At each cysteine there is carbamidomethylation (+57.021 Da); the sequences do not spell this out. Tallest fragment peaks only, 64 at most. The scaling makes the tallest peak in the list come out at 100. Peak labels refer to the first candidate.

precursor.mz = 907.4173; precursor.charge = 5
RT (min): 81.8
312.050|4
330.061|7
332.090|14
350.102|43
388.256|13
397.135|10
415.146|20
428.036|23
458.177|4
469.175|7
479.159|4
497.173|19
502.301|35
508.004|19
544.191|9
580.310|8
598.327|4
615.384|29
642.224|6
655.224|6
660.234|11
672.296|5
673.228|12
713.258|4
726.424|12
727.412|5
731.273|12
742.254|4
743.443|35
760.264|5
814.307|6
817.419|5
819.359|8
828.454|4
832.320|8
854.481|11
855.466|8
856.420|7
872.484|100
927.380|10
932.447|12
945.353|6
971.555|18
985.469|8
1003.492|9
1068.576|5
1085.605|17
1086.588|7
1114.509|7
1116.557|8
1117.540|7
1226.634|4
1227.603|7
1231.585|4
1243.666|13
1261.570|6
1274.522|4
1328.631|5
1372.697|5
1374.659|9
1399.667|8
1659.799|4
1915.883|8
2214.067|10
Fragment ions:
mz,ion
388.256,y3
502.301,y4
615.384,y5
743.443,y6
872.484,y7
971.555,y8
1085.605,y9
1243.666,y11
1372.697,y12
1915.883,y17
350.102,b3
497.173,b4
660.234,b5
731.273,b6
832.320,b7
1274.522,b11
726.424,y6-NH3
854.481,y7-H2O
855.466,y7-NH3
1068.576,y9-NH3
1226.634,y11-NH3
332.090,b3-H2O
479.159,b4-H2O
642.224,b5-H2O
713.258,b6-H2O
814.307,b7-H2O
469.175,a4
415.146,internal PDSD
458.177,internal M[+15.9949]FY
544.191,internal PDSDE
673.228,internal PDSDEE
Proposed sequence: DSM[+15.9949]FYATLEEAIDAAREEFLANNPDSDEESANVEQLNIQK
Confidence in the match: 0.90
Other candidates: none in contention
Cleavages seen: 16 of 39 | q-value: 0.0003 | Precursor neutral mass: 4532.050 Da | Residues whose order the peaks leave open: D1-M3, L8-A11, I12-N23, P24-E28, S30-A31, I38-K40

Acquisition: Protein digestion was performed with trypsin.